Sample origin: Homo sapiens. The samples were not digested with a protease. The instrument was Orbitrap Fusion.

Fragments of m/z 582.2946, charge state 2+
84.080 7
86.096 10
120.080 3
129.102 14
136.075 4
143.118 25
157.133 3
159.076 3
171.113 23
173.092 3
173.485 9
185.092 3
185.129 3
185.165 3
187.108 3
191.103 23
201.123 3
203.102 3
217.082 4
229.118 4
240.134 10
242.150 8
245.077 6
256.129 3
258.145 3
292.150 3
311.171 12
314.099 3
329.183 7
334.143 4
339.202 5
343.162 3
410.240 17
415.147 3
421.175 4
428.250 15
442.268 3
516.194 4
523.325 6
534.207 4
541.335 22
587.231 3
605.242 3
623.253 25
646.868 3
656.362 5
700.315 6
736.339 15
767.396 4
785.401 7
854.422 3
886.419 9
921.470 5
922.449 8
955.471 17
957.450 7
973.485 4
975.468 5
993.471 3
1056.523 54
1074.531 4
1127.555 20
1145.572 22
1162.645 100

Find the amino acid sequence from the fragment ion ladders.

Precursor neutral mass is 1162.575 Da (m/z 582.2946, charge state 2+).

y ions read from the C-terminal end; the starting point is water plus a proton (19.018):
y2 191.103: +172.085 = a gap that fits A + T (order open)
y3 292.150: +101.047 = T
y 623.253: +331.103 = residues left unassigned
y 736.339: +113.086 = L/I
y 993.471: +257.132 = a gap that fits A + W, or E + K, or R + T (order open)
Spacing between the final y ion and MH+: 170.11 = a gap that fits A + V, or G + L/I (order open)

b ladder (N-terminus first), start = proton (1.007):
b2 171.113: +170.106 = a gap that fits A + V, or G + L/I (order open)
b3 242.150: +71.037 = A
b4 329.183: +87.033 = S
b5 428.250: +99.067 = V
b6 541.335: +113.085 = L/I
b7 656.362: +115.027 = D
b8 785.401: +129.039 = E
b10 973.485: +188.084 = a gap that fits S + T (order open)
b11 1074.531: +101.046 = T
From the last b ion up to MH+ less water: 71.04 = A

Joining the ladders at b 785.401 and y 292.150: 87.04 = S

The steps fix [gap 170.106]ASVLDESTTA, where a mass stands for residues that they leave open. Read L as L or I.

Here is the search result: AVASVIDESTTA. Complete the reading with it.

AV accounts for the 170.106 gap (calc. 170.106).
The whole peptide comes to 1162.572 Da, against 1162.575 measured.

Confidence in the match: 99%
Assigned peaks: L/I immonium 86.096; a2 143.118; internal AS 159.076; b2 171.113; y2-H2O 173.092; internal TT-H2O 185.092; internal SV 187.108; y2 191.103; internal ID-CO 201.123; internal TT 203.102; internal ES 217.082; internal ID 229.118; internal VAS-H2O 240.134; b3 242.150; internal DE 245.077; internal VAS 258.145; y3 292.150; b4-H2O 311.171; b4 329.183; b5-H2O 410.240; b5 428.250; b6-H2O 523.325; b6 541.335; y6-H2O 605.242; y6 623.253; b7 656.362; y7 736.339; b8-H2O 767.396; b8 785.401; b9-H2O 854.422; b10-H2O 955.471; b10 973.485; y10-H2O 975.468; y10 993.471; b11-H2O 1056.523; b11 1074.531